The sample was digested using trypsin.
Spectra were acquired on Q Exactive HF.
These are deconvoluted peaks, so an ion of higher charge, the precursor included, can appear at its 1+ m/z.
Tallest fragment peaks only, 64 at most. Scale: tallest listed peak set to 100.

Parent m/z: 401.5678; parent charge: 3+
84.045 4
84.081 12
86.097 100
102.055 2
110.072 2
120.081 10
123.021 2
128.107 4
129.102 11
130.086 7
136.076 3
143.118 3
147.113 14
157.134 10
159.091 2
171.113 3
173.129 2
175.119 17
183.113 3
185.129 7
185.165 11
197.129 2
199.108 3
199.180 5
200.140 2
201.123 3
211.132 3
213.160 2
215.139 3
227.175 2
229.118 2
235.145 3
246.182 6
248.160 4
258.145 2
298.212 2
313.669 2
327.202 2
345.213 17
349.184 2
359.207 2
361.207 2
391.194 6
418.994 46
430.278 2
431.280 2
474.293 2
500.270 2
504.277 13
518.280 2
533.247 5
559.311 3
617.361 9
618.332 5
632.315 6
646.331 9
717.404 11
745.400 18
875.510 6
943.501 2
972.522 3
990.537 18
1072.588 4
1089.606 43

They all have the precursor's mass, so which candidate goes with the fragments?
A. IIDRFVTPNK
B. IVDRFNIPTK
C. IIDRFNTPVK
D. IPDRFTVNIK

Answer: B
Ion types: b and y; matched: 3 for A, 8 for B, 4 for C and 4 for D.

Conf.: almost certain
Ion assignments: 147.113 y1, 248.160 y2, 345.213 y3, 875.510 y7, 990.537 y8, 1089.606 y9, 213.160 b2, 745.400 b6, 129.102 y1-H2O, 130.086 y1-NH3, 327.202 y3-H2O, 972.522 y8-H2O, 1072.588 y9-NH3, 185.165 a2, 717.404 a6, 171.113 internal-PT-CO, 199.108 internal-PT, 518.280 internal-VDRF, 533.247 internal-DRFN, 84.081 Imm-K-NH3, 86.097 Imm-L/I, 120.081 Imm-F